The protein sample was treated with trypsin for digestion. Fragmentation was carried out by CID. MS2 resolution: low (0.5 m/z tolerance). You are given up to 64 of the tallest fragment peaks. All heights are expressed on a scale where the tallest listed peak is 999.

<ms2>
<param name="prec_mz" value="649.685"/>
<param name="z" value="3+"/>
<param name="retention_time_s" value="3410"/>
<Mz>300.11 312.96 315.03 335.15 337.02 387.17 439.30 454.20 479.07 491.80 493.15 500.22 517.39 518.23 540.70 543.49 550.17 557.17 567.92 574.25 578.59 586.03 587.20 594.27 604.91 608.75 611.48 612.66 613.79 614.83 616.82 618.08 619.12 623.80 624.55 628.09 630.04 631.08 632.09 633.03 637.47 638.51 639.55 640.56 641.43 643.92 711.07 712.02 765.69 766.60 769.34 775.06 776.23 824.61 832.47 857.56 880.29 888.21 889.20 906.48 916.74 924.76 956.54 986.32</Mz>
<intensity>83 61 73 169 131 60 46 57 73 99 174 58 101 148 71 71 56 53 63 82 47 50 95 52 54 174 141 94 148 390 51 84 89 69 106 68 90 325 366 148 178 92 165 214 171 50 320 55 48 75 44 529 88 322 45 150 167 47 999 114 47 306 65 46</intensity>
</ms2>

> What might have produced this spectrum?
{"VAEVQGSEIKPFVESLSK": "99%"}

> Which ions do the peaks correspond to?
b(3) 300.11; y(9)^2 518.23; y(10)^2 574.25; y(11)-H2O^2 630.04; y(13)^2 711.07; y(14)^2 775.06; y(15)^2 824.61; b(16)^2 857.56; y(16)^2 889.20; y(8) 906.48; y(17)^2 924.76

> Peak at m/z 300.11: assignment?
For m/z 300.11, the assignment is b(3): the first 3 residues (VAE), charge 1+.

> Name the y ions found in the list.
y8, y9, y10, y13, y14, y15, y16 and y17.

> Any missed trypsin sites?
No missed cleavages.